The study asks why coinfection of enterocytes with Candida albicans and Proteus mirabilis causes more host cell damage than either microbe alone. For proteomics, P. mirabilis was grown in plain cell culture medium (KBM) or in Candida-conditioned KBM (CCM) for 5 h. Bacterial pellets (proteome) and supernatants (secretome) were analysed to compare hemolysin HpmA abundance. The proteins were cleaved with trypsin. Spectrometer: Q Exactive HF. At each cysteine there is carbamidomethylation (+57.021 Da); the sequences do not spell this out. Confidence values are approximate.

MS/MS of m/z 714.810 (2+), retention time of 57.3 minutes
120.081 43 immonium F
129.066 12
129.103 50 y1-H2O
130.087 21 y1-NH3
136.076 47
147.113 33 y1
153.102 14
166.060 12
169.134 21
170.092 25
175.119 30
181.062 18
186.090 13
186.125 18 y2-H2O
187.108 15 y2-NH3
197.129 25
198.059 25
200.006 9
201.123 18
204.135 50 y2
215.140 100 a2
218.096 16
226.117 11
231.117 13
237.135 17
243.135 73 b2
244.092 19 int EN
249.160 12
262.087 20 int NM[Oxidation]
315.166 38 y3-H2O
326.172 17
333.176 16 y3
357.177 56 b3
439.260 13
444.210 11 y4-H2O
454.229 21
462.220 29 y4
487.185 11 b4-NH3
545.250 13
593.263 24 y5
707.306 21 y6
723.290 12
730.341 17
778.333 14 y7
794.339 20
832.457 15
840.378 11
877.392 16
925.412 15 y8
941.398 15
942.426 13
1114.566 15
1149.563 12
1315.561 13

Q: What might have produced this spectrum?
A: LENM[Oxidation]FANMEEGK
Reliability: near certain, 99%

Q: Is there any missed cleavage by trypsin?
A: It has none.

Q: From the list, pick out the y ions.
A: y1, y2, y3, y4, y5, y6, y7 and y8.